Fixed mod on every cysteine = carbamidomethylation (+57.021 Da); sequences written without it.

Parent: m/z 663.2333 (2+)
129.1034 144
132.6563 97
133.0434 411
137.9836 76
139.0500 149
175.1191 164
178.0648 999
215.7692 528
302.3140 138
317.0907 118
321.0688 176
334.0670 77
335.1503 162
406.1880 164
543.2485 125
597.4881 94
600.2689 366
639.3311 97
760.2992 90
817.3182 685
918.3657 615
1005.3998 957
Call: CCSTGCGHACR (prob. 99%)
PTMs: only the fixed ones | Elemental formula: C46H76N20O18S4 | Precursor error: -0.7 ppm | Share of listed intensity explained: 61% | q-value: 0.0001 | From protein: WAP four-disulfide core domain protein 3 (Wfdc3, Q14AE4) | Organism: Mus musculus | Precursor neutral mass: 1324.452 Da | Residues whose order the peaks leave open: none
Assignments: 133.0434: a1, 175.1191: y1, 321.0688: b2, 335.1503: y2, 406.1880: y3, 543.2485: y4, 600.2689: y5, 760.2992: y6, 817.3182: y7, 918.3657: y8, 1005.3998: y9

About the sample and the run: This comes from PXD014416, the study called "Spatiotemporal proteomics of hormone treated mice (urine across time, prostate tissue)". The sample is from Mus musculus. Sample details: material: prostate; treatment: untreated; time: 8 weeks. The proteins were cleaved with trypsin. Mass spectrometer Q Exactive, fragmentation HCD.